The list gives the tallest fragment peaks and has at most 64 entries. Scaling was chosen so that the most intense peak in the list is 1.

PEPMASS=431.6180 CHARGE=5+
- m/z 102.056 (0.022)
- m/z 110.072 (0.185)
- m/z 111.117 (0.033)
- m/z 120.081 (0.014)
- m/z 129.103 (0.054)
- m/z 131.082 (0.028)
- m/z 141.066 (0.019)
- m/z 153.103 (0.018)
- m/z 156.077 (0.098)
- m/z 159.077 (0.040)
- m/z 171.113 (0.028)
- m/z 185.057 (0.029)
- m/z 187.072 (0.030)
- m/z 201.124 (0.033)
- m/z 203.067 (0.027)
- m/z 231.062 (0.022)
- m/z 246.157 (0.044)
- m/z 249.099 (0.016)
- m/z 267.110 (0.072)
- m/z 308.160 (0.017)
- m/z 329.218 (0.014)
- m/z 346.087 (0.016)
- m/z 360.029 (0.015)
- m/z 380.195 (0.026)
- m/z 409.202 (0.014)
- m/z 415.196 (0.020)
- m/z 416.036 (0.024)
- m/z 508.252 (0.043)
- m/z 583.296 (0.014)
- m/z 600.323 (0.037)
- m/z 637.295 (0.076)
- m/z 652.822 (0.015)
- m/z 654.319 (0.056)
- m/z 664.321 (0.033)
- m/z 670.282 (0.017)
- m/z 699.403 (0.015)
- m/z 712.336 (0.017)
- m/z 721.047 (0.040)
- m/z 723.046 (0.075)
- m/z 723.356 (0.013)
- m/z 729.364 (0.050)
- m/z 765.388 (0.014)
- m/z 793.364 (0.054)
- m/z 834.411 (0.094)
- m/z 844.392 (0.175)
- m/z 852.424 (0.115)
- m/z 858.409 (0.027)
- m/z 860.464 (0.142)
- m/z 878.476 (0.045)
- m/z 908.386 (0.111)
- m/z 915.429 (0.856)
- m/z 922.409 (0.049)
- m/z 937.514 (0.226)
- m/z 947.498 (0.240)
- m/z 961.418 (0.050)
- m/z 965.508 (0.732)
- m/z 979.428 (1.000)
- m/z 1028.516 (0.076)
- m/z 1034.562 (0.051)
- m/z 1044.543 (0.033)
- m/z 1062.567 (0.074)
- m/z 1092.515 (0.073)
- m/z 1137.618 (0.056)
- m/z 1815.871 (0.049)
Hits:
* HELQEKLSPLGEEM[+15.9949]RDRA 99%
Molecular formula: C89H148N28O32S
Calculated monoisotopic mass: 2153.0535 Da
Share of listed intensity explained: 77%
Bond coverage: 13 of 17
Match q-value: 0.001
Protein match: Apolipoprotein A-I (APOA1, P02647)
Residues: 159-176
Neutral mass: 2153.054 Da
Residues the ladder does not order: H1-E2, M14-D16, R17-A18
Fragment assignments:
imm(E)	102.06
imm(H)	110.07
GE-CO internal	159.08
LG internal	171.11
GE internal	187.07
LS internal	201.12
y2	246.16
b2-H2O	249.10
b2	267.11
KLS internal	329.22
b3	380.20
b4	508.25
y5-CH4SO	600.32
b5	637.30
y5	664.32
y6-CH4SO	729.36
b6	765.39
y6	793.36
y7-CH4SO	858.41
b7-H2O	860.46
b7	878.48
y8-CH4SO	915.43
y7	922.41
a8	937.51
b8-H2O	947.50
y8-H2O	961.42
b8	965.51
y8	979.43
y9-CH4SO	1028.52
a9	1034.56
b9-H2O	1044.54
b9	1062.57
y9	1092.52

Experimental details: The biological material was derived from Homo sapiens. Peptides analyzed as is, no protease digest. Acquired on Q Exactive.